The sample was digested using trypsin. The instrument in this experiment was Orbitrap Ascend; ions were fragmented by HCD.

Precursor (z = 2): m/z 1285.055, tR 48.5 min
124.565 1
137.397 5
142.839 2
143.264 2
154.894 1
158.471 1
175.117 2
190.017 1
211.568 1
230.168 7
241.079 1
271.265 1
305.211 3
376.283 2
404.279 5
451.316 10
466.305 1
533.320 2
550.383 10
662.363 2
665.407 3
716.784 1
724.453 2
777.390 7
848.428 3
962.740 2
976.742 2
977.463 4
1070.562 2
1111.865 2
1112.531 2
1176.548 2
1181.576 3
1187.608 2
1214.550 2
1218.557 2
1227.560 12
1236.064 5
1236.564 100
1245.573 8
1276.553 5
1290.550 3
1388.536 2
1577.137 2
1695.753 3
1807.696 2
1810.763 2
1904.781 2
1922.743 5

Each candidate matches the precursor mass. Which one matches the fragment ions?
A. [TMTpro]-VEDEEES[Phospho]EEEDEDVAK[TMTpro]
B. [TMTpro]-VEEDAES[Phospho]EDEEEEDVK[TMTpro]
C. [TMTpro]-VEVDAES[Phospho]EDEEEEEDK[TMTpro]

Choose B, [TMTpro]-VEEDAES[Phospho]EDEEEEDVK[TMTpro]. b and y ions with a match: 4 for A, 11 for B and 3 for C.

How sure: confident, 99%
Peak labels:
451.316	y1
550.383	y2
665.407	y3
1181.576	y7
404.279	b1
533.320	b2
662.363	b3
777.390	b4
848.428	b5
977.463	b6
1388.536	b9
1290.550	b9-H3PO4
376.283	a1
1236.064	precursor-H3PO4++
1276.553	precursor-NH3++
305.211	cleaved tag